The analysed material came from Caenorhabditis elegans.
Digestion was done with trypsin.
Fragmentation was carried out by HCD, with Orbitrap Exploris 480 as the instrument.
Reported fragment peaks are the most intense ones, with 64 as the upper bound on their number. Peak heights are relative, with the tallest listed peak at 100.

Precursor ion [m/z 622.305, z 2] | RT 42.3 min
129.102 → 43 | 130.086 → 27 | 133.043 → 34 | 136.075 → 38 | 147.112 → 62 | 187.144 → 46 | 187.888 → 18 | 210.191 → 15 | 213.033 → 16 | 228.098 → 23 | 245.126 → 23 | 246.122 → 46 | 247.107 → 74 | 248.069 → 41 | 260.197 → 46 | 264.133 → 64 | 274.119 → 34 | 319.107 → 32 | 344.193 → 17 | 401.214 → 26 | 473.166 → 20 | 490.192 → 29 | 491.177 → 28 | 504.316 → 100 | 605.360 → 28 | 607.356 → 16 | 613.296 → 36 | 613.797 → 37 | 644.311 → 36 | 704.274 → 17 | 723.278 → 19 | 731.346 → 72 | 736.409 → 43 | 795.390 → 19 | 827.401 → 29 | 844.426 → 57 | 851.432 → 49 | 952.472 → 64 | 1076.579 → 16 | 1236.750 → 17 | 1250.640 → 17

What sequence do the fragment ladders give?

The 2+ precursor at m/z 622.305 corresponds to a neutral mass of 1242.595 Da.

The y ladder begins at 19.018 (water plus a proton) and is read from the C-terminus:
y1 147.112: +128.094 = K
y2 260.197: +113.085 = L/I
y4 504.316: +244.119 = a gap that may be F + P, or L/I + M (this step gives no order)
y5 605.360: +101.044 = T
y6 736.409: +131.049 = M
y7 851.432: +115.023 = D
y8 952.472: +101.040 = T
The gap from the last y ion to the whole peptide (MH+) is 291.13, which corresponds to a gap that may be Q + Y (this step gives no order)

Combined: <gap 291.13>TDMT<gap 244.119>LK. These steps give only the mass of each gap. L is written for L/I.

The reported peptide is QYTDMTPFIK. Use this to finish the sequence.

291.13 Da is QY, whose residues add up to 291.122.
244.119 Da is PF, whose residues add up to 244.121.
Total: 1242.595 Da calculated, 1242.595 Da from the precursor.

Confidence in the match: 99%
Ions assigned:
y4	504.316
a2	264.133
y8	952.472
y1	147.112
y7	851.432
y2	260.197
y6	736.409
y1-H2O	129.102
immonium Y	136.075
p-NH3++	613.797
p-H2O++	613.296
b2-H2O	274.119
b4-H2O	490.192
y5	605.360
b4-NH3	491.177
y1-NH3	130.086
int PF	245.126
b6-NH3	723.278